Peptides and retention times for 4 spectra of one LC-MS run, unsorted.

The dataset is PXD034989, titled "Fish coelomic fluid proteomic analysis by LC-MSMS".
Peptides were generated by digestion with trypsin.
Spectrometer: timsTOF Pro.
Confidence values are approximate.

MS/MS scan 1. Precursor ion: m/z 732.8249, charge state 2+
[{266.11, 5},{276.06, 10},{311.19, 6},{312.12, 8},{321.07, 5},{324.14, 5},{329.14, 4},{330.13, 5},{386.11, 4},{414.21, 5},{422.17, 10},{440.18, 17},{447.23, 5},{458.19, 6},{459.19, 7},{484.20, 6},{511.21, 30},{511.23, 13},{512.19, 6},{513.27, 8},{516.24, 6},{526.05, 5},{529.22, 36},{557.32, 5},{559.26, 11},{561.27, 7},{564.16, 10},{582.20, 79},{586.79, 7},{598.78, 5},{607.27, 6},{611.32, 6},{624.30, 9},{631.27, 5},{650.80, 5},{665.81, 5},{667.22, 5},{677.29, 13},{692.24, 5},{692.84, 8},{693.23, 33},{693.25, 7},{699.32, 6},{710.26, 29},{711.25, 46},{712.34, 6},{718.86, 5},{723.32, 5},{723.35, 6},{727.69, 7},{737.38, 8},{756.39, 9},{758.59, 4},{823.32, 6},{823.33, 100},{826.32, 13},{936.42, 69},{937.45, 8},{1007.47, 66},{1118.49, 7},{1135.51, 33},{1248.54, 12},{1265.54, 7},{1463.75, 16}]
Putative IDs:
1) EAEQALLQC(cam)C(cam)DK (99%)
Fragment annotation: int C(cam)D at 276.06 | b3-H2O at 312.12 | int C(cam)C(cam) at 321.07 | b3 at 330.13 | y3 at 422.17 | b4-H2O at 440.18 | b4 at 458.19 | b5-H2O at 511.21 | b5-NH3 at 512.19 | b5 at 529.22 | y9-H2O++ at 559.26 | int QC(cam)C(cam)D at 564.16 | y4 at 582.20 | b6-H2O at 624.30 | y5-H2O at 692.24 | y5-NH3 at 693.23 | y5 at 710.26 | b7-H2O at 737.38 | y6 at 823.33 | y7 at 936.42 | y8 at 1007.47 | y9-NH3 at 1118.49 | y9 at 1135.51
Recorded at 32.3 min

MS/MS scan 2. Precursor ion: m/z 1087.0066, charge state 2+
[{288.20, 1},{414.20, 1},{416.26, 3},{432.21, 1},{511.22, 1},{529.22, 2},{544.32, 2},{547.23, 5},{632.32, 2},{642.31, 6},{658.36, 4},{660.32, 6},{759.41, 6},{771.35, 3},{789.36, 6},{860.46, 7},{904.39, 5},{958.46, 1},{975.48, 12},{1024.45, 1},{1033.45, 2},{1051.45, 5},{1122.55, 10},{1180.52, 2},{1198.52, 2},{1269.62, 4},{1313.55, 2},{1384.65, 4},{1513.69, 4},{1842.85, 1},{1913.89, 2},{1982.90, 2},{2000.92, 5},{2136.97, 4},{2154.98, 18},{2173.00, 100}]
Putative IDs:
1) TASATDIEDFFDTTNQQIR (99%)
Fragment annotation: y2 at 288.20 | b5-H2O at 414.20 | y3 at 416.26 | b5 at 432.21 | int FFDT at 511.22 | b6-H2O at 529.22 | y4 at 544.32 | b6 at 547.23 | a7 at 632.32 | b7-H2O at 642.31 | y5 at 658.36 | b7 at 660.32 | y6 at 759.41 | b8-H2O at 771.35 | b8 at 789.36 | y7 at 860.46 | b9 at 904.39 | y8-NH3 at 958.46 | y8 at 975.48 | b10-H2O at 1033.45 | b10 at 1051.45 | y9 at 1122.55 | b11-H2O at 1180.52 | b11 at 1198.52 | y10 at 1269.62 | b12 at 1313.55 | y11 at 1384.65 | y12 at 1513.69 | y15 at 1842.85 | y16 at 1913.89 | y17-H2O at 1982.90 | y17 at 2000.92 | p at 2173.00
Recorded at 78.2 min

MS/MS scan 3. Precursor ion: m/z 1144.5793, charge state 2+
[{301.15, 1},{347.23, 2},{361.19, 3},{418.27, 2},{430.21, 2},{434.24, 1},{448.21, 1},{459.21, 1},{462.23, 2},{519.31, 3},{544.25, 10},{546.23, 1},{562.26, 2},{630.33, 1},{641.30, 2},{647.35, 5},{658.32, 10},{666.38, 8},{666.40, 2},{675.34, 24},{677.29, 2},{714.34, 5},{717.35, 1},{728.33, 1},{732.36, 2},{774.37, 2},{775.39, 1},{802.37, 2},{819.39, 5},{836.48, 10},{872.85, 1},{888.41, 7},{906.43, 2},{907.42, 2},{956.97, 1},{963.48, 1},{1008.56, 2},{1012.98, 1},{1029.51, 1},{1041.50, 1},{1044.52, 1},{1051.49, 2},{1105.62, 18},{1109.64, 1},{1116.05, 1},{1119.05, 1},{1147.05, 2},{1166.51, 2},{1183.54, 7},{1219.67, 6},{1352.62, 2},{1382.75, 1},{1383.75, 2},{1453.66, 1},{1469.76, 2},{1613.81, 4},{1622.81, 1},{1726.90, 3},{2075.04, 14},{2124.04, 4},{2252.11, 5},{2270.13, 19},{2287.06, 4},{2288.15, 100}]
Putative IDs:
1) NVFSNIGSSYNPATGIFTATVK (99%)
Fragment annotation: y3 at 347.23 | b3 at 361.19 | y4 at 418.27 | b4-H2O at 430.21 | b4 at 448.21 | int FSNI at 462.23 | y5 at 519.31 | b5-H2O at 544.25 | b5 at 562.26 | a6 at 647.35 | b6-NH3 at 658.32 | y6 at 666.38 | b6 at 675.34 | b7 at 732.36 | b8-NH3 at 802.37 | b8 at 819.39 | y8 at 836.48 | b9-H2O at 888.41 | b9 at 906.43 | y10 at 1008.56 | y20-NH3++ at 1029.51 | b10-H2O at 1051.49 | y11 at 1105.62 | b11-NH3 at 1166.51 | b11 at 1183.54 | y12 at 1219.67 | y13 at 1382.75 | y13 iso1 at 1383.75 | y14 at 1469.76 | y16 at 1613.81 | b16 at 1622.81 | y17 at 1726.90 | y20 at 2075.04 | b21-H2O at 2124.04 | p at 2288.15
Recorded at 83.6 min

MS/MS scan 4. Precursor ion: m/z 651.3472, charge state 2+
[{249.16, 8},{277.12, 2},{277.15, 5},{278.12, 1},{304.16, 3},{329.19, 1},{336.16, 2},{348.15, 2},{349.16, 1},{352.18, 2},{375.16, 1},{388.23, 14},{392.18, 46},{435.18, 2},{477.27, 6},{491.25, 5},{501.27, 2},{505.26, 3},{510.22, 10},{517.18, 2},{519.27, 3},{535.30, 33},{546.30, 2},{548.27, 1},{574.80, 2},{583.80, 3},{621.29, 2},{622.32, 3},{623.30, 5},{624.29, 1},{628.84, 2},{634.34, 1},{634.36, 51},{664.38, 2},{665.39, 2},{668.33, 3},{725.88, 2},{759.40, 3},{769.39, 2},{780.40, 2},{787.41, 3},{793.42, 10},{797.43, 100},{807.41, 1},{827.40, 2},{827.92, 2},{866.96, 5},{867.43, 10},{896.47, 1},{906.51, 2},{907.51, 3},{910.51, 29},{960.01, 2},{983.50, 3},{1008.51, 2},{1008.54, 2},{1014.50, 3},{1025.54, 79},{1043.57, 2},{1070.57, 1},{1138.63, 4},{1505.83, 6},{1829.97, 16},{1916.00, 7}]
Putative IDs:
1) YLDIYVFGVGR (99%)
Fragment annotation: a2 at 249.16 | b2 at 277.15 | y4 at 388.23 | b3 at 392.18 | a4 at 477.27 | int DIYV at 491.25 | b4 at 505.26 | y5 at 535.30 | y6 at 634.36 | b5 at 668.33 | y7-NH3 at 780.40 | y7 at 797.43 | b7-H2O at 896.47 | y8 at 910.51 | y9-NH3 at 1008.51 | y9 at 1025.54 | b9 at 1070.57 | y10 at 1138.63
Recorded at 79.9 min